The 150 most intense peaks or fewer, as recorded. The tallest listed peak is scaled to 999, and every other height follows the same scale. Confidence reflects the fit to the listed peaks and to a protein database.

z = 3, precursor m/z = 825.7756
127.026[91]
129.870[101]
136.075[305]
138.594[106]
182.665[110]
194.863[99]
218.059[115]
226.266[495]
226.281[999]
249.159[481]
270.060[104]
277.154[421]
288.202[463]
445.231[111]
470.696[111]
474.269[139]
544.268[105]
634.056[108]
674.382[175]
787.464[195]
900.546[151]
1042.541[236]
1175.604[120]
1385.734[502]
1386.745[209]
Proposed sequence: YLVQQGC(cam)IKPLC(cam)DLLTVADIR
Certainty: fairly high
PTMs: carbamidomethylation on C7 and carbamidomethylation on C12; Precursor error: +1.0 ppm; Intensity explained: 54%; Bond coverage: 8 of 20; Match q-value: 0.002; Protein match: Importin subunit alpha (CHLRE_04g215850v5, A8J9Q1); Position in protein: 408-428; Taxon: Chlamydomonas reinhardtii; Order taken from the database: Y1-L2, V3-K9, P10-L11, C12-D13, T16-V17, A18-D19, I20-R21
Fragment annotation: y(12) 1385.734, a(2) 249.159, y(2) 288.202, b(2) 277.154, immonium Y 136.075, y(12) iso1 1386.745, y(7) 787.464, y(6) 674.382, y(8) 900.546, y(4) 474.269, y(10) 1175.604, int(GC(cam)) 218.059

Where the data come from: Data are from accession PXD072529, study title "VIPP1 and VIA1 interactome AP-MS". Organisms in this study: Synechocystis sp. PCC 6803 and Chlamydomonas reinhardtii. Experimental condition: extract: co-immunoprecipitation eluate, in-gel trypsin digest. Enzyme used for proteolysis: trypsin. Note that fragmentation was by HCD.